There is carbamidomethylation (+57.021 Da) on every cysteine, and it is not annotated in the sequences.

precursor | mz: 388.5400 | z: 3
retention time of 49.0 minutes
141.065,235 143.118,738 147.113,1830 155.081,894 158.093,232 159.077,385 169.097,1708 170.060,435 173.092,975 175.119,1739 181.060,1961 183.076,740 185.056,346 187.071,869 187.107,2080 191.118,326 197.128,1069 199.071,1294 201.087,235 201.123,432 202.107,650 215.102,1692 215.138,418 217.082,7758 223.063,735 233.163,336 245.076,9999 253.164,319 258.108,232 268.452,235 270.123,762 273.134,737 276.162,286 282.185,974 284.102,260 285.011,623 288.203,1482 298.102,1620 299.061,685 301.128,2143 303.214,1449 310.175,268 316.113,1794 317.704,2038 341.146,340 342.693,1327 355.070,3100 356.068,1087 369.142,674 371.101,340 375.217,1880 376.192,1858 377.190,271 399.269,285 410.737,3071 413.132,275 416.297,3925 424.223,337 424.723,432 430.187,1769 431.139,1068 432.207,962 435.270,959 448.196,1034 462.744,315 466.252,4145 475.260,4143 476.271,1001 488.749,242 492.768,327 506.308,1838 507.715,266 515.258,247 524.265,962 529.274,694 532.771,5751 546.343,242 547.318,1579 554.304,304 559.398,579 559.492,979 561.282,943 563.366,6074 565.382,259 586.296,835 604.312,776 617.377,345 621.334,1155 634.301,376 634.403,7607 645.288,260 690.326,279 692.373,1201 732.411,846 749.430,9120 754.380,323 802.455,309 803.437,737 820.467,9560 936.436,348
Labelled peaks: y1 147.113, y2 303.214, y3 416.297, y4 563.366, y4^2 282.185, y5 634.403, y5^2 317.704, y6 749.430, y6^2 375.217, y7 820.467, y7^2 410.737, y8^2 475.260, y9^2 532.771, b2 215.102, y3-NH3 399.269, y4-NH3 546.343, y5-NH3 617.377, y7-H2O 802.455, y7-NH3 803.437, y8-H2O^2 466.252, a2 187.107, int(AD-CO) 159.077, int(EA-CO) 173.092, int(EA-H2O) 183.076, int(AD) 187.071, int(EA) 201.087, int(DE-CO) 217.082, int(DE) 245.076, int(ADA) 258.108, int(DEA-H2O) 298.102, int(DEA) 316.113, int(DEAD) 431.139
Putative peptide: VDEADAFLRK (99%)
PTMs: none
Mass error: -0.1 ppm
Intensity explained: 64%
Bond coverage: 9 of 9
Stretches of unproven order: none

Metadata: The sample comes from Homo sapiens. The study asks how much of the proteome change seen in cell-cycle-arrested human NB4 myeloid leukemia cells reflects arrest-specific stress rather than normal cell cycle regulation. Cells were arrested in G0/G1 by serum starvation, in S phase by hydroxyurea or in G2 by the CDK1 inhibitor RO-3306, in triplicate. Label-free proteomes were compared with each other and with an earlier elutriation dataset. Sample details: strain: NB4; material: cells; medium: RPMI-1640; method: label-free nanoLC-MS/MS, Q Exactive, Top10 HCD. Fragmentation was carried out by HCD.